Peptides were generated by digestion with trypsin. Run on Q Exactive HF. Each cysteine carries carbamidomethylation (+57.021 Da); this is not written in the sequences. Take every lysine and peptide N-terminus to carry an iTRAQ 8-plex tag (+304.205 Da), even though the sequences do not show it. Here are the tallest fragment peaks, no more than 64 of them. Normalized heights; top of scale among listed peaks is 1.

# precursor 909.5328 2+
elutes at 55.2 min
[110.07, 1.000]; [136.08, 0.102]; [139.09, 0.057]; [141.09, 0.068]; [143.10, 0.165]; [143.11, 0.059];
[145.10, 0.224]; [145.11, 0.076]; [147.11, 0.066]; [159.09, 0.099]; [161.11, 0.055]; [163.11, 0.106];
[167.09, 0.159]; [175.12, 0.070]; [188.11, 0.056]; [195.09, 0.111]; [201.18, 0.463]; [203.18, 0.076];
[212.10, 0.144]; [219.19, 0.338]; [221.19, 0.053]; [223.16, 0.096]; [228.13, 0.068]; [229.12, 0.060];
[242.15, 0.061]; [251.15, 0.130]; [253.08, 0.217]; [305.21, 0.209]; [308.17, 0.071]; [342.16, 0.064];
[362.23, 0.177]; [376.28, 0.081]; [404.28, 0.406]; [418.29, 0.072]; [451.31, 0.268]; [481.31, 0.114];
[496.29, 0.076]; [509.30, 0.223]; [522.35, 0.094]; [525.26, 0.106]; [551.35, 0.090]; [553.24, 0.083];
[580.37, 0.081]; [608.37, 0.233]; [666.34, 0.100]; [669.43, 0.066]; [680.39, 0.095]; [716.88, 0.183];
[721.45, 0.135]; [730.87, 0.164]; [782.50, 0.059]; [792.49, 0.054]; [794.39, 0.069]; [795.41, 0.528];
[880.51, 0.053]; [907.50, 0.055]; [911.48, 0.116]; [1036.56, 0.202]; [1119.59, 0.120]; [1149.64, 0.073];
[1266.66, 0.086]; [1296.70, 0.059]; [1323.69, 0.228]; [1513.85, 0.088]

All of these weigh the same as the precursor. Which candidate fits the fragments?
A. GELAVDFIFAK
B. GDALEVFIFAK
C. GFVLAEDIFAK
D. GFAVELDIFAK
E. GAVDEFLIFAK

C, peptide GFVLAEDIFAK.

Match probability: 99%
Matched peaks:
| m/z | ion |
|---|---|
| 451.31 | y1 |
| 608.37 | b3 |
| 509.30 | b2 |
| 1036.56 | b7 |
| 362.23 | b1 |
| 721.45 | b4 |
| 481.31 | a2 |
| 522.35 | y2 |
| 580.37 | a3 |
| 1149.64 | b8 |
| 669.43 | y3 |
| 1296.70 | b9 |
| 782.50 | y4 |
| 792.49 | b5 |
| 880.51 | y5-NH3 |